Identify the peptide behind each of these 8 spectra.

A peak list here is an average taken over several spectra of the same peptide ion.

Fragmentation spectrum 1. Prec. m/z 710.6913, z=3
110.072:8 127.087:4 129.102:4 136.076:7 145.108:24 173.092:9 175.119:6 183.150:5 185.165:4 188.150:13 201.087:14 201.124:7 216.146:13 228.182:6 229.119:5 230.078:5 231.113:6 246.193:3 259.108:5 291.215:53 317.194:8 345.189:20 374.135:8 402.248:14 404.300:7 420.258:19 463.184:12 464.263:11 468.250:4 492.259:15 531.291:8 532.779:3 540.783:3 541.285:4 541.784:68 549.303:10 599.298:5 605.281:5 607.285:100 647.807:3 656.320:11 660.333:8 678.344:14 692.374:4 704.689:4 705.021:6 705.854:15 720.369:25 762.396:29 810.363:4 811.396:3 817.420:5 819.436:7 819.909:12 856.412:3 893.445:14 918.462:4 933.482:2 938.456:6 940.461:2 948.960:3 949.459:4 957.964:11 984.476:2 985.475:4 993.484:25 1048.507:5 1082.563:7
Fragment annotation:
- tag ion, 145.11
- a1, 188.15
- int(DI-CO), 201.12
- b1, 216.15
- int(DI), 229.12
- int(ND), 230.08
- y1, 291.22
- a2, 317.19
- b2, 345.19
- y2-H2O, 402.25
- y2, 420.26
- a3, 464.26
- y6++, 468.25
- b3, 492.26
- y3-H2O, 531.29
- y7-H2O++, 532.78
- y7++, 541.78
- y3, 549.30
- y8++, 599.30
- b4, 607.29
- y9-NH3++, 647.81
- y9++, 656.32
- y4-H2O, 660.33
- y4, 678.34
- a5, 692.37
- p-H2O+++, 704.69
- p-NH3+++, 705.02
- y10++, 705.85
- b5, 720.37
- y11++, 762.40
- y12-NH3++, 811.40
- y5-NH3, 817.42
- b6, 819.44
- y12++, 819.91
- y13++, 893.45
- y6-NH3, 918.46
- b7, 933.48
- y14-H2O++, 948.96
- y14-NH3++, 949.46
- y14++, 957.96
- b8, 1048.51
- y7, 1082.56
Match: [iTRAQ4plex]-AEFDIVNDFTREEEK[iTRAQ4plex]
ID confidence: near certain
Modifications: an iTRAQ 4-plex tag on the N-terminus and an iTRAQ 4-plex tag on K15 | Theoretical neutral mass: 2129.0520 Da

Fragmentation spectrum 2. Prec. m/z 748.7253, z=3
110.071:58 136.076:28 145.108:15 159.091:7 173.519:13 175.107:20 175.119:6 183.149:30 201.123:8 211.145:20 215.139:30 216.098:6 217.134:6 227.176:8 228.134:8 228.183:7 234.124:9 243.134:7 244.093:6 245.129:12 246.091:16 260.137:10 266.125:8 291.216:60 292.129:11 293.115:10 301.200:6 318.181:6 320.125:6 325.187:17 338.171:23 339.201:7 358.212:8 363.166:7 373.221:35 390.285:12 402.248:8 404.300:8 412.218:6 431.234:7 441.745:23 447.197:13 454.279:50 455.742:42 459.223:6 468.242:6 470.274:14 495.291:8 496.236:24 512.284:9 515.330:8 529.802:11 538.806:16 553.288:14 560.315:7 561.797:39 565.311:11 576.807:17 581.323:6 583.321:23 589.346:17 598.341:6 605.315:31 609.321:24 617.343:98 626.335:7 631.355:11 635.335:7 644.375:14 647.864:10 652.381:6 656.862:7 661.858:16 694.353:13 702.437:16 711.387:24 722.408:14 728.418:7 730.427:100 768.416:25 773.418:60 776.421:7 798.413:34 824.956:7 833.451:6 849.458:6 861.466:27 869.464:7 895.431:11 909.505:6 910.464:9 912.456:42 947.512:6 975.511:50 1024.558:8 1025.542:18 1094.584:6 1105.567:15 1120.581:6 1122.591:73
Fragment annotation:
- Y immonium, 136.08
- tag ion, 145.11
- int(LP-CO), 183.15
- int(LP), 211.15
- int(SQ), 216.10
- int(PF-CO), 217.13
- int(LN), 228.13
- int(PF), 245.13
- int(MN), 246.09
- b1, 260.14
- y1, 291.22
- int(EY), 293.12
- int(PLN), 325.19
- int(LPF), 358.21
- b2, 373.22
- int(PLNS), 412.22
- y2, 454.28
- b3, 470.27
- y8-NH3++, 553.29
- y8++, 561.80
- y3-H2O, 565.31
- y3, 583.32
- a4, 589.35
- b4, 617.34
- y9-H2O++, 626.34
- y9++, 635.34
- y4-NH3, 694.35
- a5, 702.44
- y4, 711.39
- b5, 730.43
- y5, 798.41
- b6, 861.47
- y6-NH3, 895.43
- y6, 912.46
- a7, 947.51
- b7, 975.51
- y7, 1025.54
- p++, 1122.59
Match: [iTRAQ4plex]-DLPFIMNFPLNSQEYK[iTRAQ4plex]
ID confidence: near certain
Modifications: an iTRAQ 4-plex tag on the N-terminus and an iTRAQ 4-plex tag on K16 | Theoretical neutral mass: 2243.1540 Da

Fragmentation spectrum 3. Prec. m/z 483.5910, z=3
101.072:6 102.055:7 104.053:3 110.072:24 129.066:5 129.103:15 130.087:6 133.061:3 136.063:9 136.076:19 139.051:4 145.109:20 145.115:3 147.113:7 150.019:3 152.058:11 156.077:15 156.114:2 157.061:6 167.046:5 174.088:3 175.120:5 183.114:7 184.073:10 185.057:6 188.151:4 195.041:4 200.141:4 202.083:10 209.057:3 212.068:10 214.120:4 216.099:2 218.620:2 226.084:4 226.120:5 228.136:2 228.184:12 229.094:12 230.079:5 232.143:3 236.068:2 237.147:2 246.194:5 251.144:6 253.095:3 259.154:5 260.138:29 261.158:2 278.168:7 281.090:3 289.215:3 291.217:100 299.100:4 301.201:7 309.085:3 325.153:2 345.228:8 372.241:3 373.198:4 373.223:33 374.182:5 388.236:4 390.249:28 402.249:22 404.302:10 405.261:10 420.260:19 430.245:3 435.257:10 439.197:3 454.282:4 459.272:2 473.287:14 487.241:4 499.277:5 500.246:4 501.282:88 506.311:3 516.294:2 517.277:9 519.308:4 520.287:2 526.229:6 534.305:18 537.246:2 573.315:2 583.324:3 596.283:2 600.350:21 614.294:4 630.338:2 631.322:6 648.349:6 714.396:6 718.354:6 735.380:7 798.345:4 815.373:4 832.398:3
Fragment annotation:
- Q immonium, 101.07
- E immonium, 102.06
- tag ion, 145.11
- int(NS-CO), 174.09
- int(NS-H2O), 184.07
- int(QV-CO), 200.14
- int(NS), 202.08
- int(VN), 214.12
- int(QV), 228.14
- int(NN), 229.09
- a1, 232.14
- b1, 260.14
- y1, 291.22
- a2, 345.23
- b2, 373.22
- y2-H2O, 402.25
- y2, 420.26
- a3, 473.29
- b3, 501.28
- y3-H2O, 516.29
- y3-NH3, 517.28
- y3, 534.31
- b4-NH3, 583.32
- b4, 600.35
- y4-H2O, 630.34
- y4-NH3, 631.32
- y4, 648.35
- b5, 714.40
- y5-NH3, 718.35
- y5, 735.38
- y6-NH3, 832.40
Match: [iTRAQ4plex]-DIQVNSNNEK[iTRAQ4plex]
ID confidence: near certain
Modifications: an iTRAQ 4-plex tag on the N-terminus and an iTRAQ 4-plex tag on K10 | Theoretical neutral mass: 1447.7511 Da

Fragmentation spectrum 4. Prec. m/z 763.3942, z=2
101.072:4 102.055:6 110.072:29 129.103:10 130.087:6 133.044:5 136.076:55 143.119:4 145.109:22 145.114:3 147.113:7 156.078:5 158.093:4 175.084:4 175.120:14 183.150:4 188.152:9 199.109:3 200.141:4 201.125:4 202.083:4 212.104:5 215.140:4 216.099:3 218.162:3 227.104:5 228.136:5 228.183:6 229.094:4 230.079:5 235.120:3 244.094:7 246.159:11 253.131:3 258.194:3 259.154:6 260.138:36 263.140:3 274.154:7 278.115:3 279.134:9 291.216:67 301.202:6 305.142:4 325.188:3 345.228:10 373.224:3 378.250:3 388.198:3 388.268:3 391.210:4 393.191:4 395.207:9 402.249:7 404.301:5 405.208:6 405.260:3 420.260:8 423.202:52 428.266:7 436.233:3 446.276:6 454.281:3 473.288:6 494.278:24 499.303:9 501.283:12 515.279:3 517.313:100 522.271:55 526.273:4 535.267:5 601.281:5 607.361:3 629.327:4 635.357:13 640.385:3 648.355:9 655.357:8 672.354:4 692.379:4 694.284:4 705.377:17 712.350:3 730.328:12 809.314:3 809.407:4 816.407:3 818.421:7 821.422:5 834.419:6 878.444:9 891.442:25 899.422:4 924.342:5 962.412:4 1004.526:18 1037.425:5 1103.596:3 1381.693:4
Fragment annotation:
- E immonium, 102.06
- Y immonium, 136.08
- tag ion, 145.11
- int(PE-CO), 199.11
- int(PE), 227.10
- int(GEG), 244.09
- b1, 260.14
- int(YV), 263.14
- y1, 291.22
- a2, 395.21
- y2-H2O, 402.25
- y2, 420.26
- b2, 423.20
- a3, 494.28
- y3-H2O, 499.30
- y3, 517.31
- b3, 522.27
- a4, 607.36
- b4, 635.36
- y4, 648.36
- b5, 692.38
- y5, 705.38
- y6-H2O, 816.41
- b6, 821.42
- y6, 834.42
- b7, 878.44
- y7, 891.44
- y8, 1004.53
- y9, 1103.60
Match: [iTRAQ4plex]-DYVLGEGMPEK[iTRAQ4plex]
ID confidence: near certain
Modifications: an iTRAQ 4-plex tag on the N-terminus and an iTRAQ 4-plex tag on K11 | Theoretical neutral mass: 1524.7738 Da

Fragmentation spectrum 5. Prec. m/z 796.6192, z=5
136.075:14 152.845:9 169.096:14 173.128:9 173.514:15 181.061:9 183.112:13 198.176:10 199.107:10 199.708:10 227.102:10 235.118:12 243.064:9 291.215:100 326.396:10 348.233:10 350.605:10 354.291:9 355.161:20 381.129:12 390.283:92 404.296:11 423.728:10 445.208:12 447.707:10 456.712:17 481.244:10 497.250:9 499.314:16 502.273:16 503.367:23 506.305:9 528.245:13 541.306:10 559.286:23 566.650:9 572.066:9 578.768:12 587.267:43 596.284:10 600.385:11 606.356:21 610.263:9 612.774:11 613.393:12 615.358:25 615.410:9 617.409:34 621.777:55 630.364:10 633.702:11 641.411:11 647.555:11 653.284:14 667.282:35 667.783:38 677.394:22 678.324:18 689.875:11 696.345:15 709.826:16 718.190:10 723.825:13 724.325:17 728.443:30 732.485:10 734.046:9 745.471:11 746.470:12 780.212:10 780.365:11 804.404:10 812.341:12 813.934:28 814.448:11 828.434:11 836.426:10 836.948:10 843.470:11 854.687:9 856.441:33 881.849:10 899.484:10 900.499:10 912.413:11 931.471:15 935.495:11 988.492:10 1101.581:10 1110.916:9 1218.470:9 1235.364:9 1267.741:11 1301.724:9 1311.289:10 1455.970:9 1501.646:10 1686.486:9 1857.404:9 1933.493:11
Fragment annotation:
- Y immonium, 136.08
- y1, 291.22
- int(PEQ), 355.16
- y2, 390.28
- b7-H2O++, 447.71
- b7++, 456.71
- int(DNK[iTRAQ4plex]), 502.27
- y3, 503.37
- b4, 559.29
- b9++, 587.27
- y4-NH3, 600.39
- int(LDNK[iTRAQ4plex]), 615.36
- y4, 617.41
- b10++, 667.28
- b10++ iso1, 667.78
- b5-H2O, 678.32
- b5, 696.35
- b11++, 723.83
- b11++ iso1, 724.33
- y5-NH3, 728.44
- y5, 745.47
- b12++, 780.37
- b7, 912.41
Match: [iTRAQ4plex]-DEGLHTDFNC[Carbamidomethyl]LIYSLLDNK[iTRAQ4plex]LPEQMVQNIVK[iTRAQ4plex]
ID confidence: very likely
Modifications: an iTRAQ 4-plex tag on the N-terminus, carbamidomethylation on C10, an iTRAQ 4-plex tag on K19 and an iTRAQ 4-plex tag on K30 | Theoretical neutral mass: 3978.0596 Da

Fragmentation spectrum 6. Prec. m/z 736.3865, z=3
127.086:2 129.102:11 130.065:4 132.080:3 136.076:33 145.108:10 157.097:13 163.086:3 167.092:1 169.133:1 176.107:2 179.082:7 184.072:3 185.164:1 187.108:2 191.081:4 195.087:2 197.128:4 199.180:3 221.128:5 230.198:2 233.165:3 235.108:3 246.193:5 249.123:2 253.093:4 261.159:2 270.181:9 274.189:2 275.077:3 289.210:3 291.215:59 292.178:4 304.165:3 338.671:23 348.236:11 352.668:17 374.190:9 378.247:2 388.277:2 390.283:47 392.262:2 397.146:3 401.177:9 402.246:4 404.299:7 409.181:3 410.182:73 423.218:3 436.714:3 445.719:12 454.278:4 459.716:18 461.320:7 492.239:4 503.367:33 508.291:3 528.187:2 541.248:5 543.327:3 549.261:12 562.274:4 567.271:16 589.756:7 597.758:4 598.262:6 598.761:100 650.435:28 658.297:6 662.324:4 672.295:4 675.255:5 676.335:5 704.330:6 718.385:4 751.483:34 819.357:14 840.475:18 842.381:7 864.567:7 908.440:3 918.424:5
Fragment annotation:
- Y immonium, 136.08
- tag ion, 145.11
- int(GH-CO), 167.09
- int(GH), 195.09
- int(TF-CO), 221.13
- int(FI-CO), 233.17
- int(TF), 249.12
- int(HD), 253.09
- int(FI), 261.16
- y1-NH3, 274.19
- y1, 291.22
- b1, 292.18
- b5++, 352.67
- y2, 390.28
- int(SGHD), 397.15
- b6-H2O++, 401.18
- int(GHDV), 409.18
- b6++, 410.18
- b2, 423.22
- b7++, 459.72
- b3-H2O, 492.24
- y3, 503.37
- b8++, 541.25
- b4-H2O, 549.26
- b4, 567.27
- b9-H2O++, 589.76
- b9++, 598.76
- y4, 650.44
- b10++, 672.30
- a5, 676.34
- b5, 704.33
- y5, 751.48
- b6, 819.36
- y6, 864.57
- b7, 918.42
Match: [iTRAQ4plex]-FMSGHDVYDFITFLVK[iTRAQ4plex]
ID confidence: near certain
Modifications: an iTRAQ 4-plex tag on the N-terminus and an iTRAQ 4-plex tag on K16 | Theoretical neutral mass: 2206.1376 Da

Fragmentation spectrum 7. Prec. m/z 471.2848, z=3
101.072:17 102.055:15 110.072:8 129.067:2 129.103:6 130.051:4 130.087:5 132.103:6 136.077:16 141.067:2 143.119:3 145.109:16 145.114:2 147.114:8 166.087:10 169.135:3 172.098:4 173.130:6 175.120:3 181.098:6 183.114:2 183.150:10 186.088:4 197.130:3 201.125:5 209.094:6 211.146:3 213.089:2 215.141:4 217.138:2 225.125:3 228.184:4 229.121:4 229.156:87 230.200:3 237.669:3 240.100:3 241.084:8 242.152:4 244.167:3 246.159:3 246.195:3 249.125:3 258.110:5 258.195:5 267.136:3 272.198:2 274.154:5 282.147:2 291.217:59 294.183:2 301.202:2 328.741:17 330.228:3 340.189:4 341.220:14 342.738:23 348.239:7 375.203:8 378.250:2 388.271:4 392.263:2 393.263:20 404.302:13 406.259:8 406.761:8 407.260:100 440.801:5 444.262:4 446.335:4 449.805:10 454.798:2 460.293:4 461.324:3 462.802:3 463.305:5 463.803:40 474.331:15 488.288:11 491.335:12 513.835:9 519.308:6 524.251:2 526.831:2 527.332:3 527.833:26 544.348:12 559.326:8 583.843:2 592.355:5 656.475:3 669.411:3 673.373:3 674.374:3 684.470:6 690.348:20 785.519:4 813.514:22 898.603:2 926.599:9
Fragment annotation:
- Q immonium, 101.07
- E immonium, 102.06
- y1, 132.10
- tag ion, 145.11
- y2-H2O, 211.15
- y2, 229.16
- b2++, 237.67
- y3-H2O, 340.19
- b4++, 342.74
- b5++, 407.26
- a2, 446.34
- b6-H2O++, 454.80
- b6++, 463.80
- b2, 474.33
- b7++, 527.83
- b8-NH3++, 583.84
- b8++, 592.36
- a4, 656.48
- b4, 684.47
- a5, 785.52
- b5, 813.51
- a6, 898.60
- b6, 926.60
Match: [iTRAQ4plex]-GK[iTRAQ4plex]PLELQEPI
ID confidence: near certain
Modifications: an iTRAQ 4-plex tag on the N-terminus and an iTRAQ 4-plex tag on K2 | Theoretical neutral mass: 1410.8326 Da

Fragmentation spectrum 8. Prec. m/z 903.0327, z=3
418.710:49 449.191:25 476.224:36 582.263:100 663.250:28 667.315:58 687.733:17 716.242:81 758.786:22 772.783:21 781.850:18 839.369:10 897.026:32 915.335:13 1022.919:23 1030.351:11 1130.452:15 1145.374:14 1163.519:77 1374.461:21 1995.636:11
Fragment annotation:
- y5++, 418.71
- y3, 449.19
- y6++, 476.22
- y8++, 582.26
- b5, 663.25
- y10++, 667.32
- b11++, 687.73
- b12++, 716.24
- b13++, 772.78
- y12++, 781.85
- y13++, 839.37
- p-H2O+++, 897.03
- b7, 915.34
- y16++, 1022.92
- y8, 1163.52
- b11, 1374.46
Match: [iTRAQ4plex]-GDAC[Carbamidomethyl]DHDDDNDGIPDDK[iTRAQ4plex]DNC[Carbamidomethyl]R
ID confidence: near certain
Modifications: an iTRAQ 4-plex tag on the N-terminus, carbamidomethylation on C4, an iTRAQ 4-plex tag on K17 and carbamidomethylation on C20 | Theoretical neutral mass: 2706.0762 Da

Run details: Sample organism: Plasmodium falciparum. Peptide fragmentation: HCD.